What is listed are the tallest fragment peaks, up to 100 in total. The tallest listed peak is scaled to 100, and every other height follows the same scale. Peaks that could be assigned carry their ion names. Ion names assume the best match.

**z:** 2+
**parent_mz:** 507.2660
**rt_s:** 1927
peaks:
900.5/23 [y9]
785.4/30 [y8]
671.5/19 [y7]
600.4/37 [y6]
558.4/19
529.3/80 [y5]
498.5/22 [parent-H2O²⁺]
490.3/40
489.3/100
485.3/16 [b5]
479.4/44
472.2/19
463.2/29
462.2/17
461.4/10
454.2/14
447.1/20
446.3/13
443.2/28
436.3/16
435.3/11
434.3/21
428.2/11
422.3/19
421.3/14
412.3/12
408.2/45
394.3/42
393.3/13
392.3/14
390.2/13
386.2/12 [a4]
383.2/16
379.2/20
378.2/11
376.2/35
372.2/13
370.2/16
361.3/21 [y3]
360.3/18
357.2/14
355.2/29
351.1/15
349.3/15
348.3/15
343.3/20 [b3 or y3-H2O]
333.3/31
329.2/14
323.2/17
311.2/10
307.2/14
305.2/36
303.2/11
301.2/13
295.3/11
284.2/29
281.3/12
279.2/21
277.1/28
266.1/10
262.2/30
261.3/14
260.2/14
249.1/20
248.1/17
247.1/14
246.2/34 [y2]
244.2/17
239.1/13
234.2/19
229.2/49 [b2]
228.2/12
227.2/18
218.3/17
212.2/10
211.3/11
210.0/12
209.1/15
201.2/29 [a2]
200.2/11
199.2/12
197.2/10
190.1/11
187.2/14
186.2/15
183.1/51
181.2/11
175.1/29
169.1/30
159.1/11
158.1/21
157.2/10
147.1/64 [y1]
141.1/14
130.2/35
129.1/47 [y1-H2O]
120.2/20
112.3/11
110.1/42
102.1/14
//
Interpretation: LDNAAPADVK
Reliability: 0.99
Mods: none
Error: -1.5 ppm
Share of listed intensity explained: 23%
Backbone bonds with an ion: 8 of 9
Organism: Salmonella phage

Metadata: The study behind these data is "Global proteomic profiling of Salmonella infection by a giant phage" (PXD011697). The sample comes from Salmonella phage SPN3US. Recorded for this sample: material: cells; medium: M9CA medium with glucose. Proteolysis: trypsin. Data acquired on Orbitrap Fusion Lumos. Expect fragment mass errors of up to 0.5 m/z.